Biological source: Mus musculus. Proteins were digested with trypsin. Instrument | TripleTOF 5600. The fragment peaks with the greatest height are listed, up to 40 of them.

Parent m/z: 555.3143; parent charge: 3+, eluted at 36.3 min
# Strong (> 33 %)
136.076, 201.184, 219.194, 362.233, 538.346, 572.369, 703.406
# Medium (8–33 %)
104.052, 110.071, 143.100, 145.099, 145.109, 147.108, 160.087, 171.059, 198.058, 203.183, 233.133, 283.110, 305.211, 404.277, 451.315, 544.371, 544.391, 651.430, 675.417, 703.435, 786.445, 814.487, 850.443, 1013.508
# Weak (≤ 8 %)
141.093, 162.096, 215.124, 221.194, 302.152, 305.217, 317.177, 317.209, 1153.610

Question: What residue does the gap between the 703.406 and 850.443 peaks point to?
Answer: For a gap of 147.037, the match is methionine (M) with oxidation, with residue mass 147.035.

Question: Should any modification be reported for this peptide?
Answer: Yes. Present: an iTRAQ 8-plex tag on the N-terminus, oxidation on M5 and an iTRAQ 8-plex tag on K9.

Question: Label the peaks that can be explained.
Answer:
ion	m/z
y(1)	451.315
y(2)	538.346
y(3)	651.430
y(4)	814.487
b(1)	362.233
b(3)	572.369
b(4)	703.406
b(5)	850.443
b(6)	1013.508
b(5)-CH4SO	786.445
a(3)	544.371
a(4)	675.417
immonium M	104.052
immonium Y	136.076
intact tag	305.211

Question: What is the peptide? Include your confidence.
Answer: (itraq8)-GPLMM(ox)YISK(itraq8)
Estimated confidence: 0.99

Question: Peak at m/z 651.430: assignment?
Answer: m/z 651.430 corresponds to y(3), i.e. the last 3 residues (ISK), charge 1+.

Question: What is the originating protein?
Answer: Elongation factor 2 (Eef2, P58252), residues 392 to 400.

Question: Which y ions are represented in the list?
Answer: y1, y2, y3 and y4.

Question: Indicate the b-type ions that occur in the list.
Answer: b1, b3, b4, b5 and b6.